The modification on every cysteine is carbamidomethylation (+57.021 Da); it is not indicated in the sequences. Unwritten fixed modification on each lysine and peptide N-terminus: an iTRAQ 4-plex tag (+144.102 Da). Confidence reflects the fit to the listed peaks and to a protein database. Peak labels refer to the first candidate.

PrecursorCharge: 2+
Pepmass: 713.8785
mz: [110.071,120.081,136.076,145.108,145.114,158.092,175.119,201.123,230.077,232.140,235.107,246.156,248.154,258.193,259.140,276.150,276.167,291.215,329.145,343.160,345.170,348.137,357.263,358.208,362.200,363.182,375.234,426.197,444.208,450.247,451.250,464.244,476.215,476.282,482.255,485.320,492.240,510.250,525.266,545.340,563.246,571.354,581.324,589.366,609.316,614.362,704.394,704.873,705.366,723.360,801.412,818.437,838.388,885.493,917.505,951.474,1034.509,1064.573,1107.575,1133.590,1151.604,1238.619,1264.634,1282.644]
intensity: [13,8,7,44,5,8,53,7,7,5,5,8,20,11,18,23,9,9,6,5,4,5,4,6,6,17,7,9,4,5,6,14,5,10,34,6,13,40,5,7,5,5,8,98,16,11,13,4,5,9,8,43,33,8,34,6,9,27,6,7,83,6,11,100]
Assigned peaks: 175.119 y1; 276.167 y2; 375.234 y3; 476.282 y4; 589.366 y5; 704.394 y6; 818.437 y7; 917.505 y8; 1064.573 y9; 276.150 b1; 363.182 b2; 510.250 b3; 609.316 b4; 723.360 b5; 838.388 b6; 951.474 b7; 158.092 y1-NH3; 259.140 y2-NH3; 358.208 y3-NH3; 571.354 y5-H2O; 801.412 y7-NH3; 450.247 y8-H2O++; 345.170 b2-H2O; 492.240 b3-H2O; 1034.509 b8-H2O; 248.154 a1; 482.255 a3; 581.324 a4; 704.873 parent-H2O++; 705.366 parent-NH3++; 201.123 int(TV); 230.077 int(ND); 235.107 int(SF); 329.145 int(VND); 343.160 int(NDL); 444.208 int(NDLT); 476.215 int(FVND); 120.081 Imm-F; 145.108 tag ion
Assignment: MSFVNDLTVTR
Estimated probability: 99%
Elemental formula: C59[13C]3H103N16[15N]O19S
Error: +1.2 ppm
Cleavages seen: 10 of 10
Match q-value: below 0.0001
Order not fixed by the main ion series: none

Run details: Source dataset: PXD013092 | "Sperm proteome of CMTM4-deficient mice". The material is from Mus musculus. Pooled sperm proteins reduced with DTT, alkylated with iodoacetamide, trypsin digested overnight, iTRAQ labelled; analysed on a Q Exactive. Conditions of this sample: material: sperm; itraq mix: Cmtm4 knockout and wild type. Proteolysis was carried out with trypsin. Measurements were performed with Q Exactive as the instrument.